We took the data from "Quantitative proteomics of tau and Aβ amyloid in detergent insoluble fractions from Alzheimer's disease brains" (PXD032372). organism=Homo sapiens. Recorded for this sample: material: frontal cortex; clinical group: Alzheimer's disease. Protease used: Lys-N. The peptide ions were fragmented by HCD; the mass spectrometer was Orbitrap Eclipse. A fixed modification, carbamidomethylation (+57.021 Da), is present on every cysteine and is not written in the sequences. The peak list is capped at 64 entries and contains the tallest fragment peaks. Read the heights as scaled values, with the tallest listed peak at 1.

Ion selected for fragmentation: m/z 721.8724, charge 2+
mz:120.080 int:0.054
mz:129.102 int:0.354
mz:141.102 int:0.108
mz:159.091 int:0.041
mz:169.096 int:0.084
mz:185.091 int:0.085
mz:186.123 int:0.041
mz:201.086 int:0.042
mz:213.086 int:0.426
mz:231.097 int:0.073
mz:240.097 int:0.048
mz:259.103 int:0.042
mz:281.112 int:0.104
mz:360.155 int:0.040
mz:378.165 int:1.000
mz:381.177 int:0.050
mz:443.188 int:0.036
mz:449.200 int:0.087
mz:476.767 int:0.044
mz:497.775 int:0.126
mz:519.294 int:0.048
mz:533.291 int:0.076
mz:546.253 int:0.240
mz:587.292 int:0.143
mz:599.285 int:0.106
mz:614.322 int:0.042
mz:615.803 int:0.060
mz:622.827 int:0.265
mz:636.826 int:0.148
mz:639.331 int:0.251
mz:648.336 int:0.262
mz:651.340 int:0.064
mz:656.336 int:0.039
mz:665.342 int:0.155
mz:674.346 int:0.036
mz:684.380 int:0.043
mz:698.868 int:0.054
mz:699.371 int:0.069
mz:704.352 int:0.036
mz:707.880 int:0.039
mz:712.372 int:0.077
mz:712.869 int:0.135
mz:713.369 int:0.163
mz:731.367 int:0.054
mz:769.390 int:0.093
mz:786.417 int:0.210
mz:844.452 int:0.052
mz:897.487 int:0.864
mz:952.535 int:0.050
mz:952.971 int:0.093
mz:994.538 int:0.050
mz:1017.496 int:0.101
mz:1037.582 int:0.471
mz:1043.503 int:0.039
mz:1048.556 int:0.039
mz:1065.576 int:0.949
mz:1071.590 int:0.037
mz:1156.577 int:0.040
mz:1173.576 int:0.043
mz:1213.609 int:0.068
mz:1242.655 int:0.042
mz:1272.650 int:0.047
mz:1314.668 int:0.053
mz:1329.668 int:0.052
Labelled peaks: y2+ = 281.112 | y3+ = 378.165 | y4+ = 449.200 | y5+ = 546.253 | y6+ = 674.346 | y7+ = 731.367 | y8+ = 844.452 | y10+ = 1071.590 | y12+ = 1242.655 | y13++ = 665.342 | b2+ = 201.086 | b5+ = 443.188 | b6+ = 599.285 | b7+ = 712.372 | b8+ = 769.390 | b9+ = 897.487 | b10+ = 994.538 | b10++ = 497.775 | b11+ = 1065.576 | b11++ = 533.291 | b13++ = 639.331 | y3-H2O+ = 360.155 | y6-H2O+ = 656.336 | b3-H2O+ = 240.097 | b11-NH3+ = 1048.556 | a7+ = 684.380 | a11+ = 1037.582 | precursor-H2O++ = 712.869 | internal PA-CO = 141.102 | internal PA = 169.096 | internal PD-CO = 185.091 | internal GK = 186.123 | internal PD = 213.086 | internal SGN = 259.103 | internal PAPD = 381.177 | immonium F = 120.080 | precursor-H2O++ isotope = 713.369
Hits:
  [+42.0106]-ASGNARIGKPAPDF 99%
Modified residues: acetylation on the N-terminus; Elemental formula: C63H99N19O20; Share of listed intensity explained: 71%; Bonds covered: 12 of 13; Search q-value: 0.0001; Protein match: Peroxiredoxin-2 (PRDX2, P32119); Taxon: Homo sapiens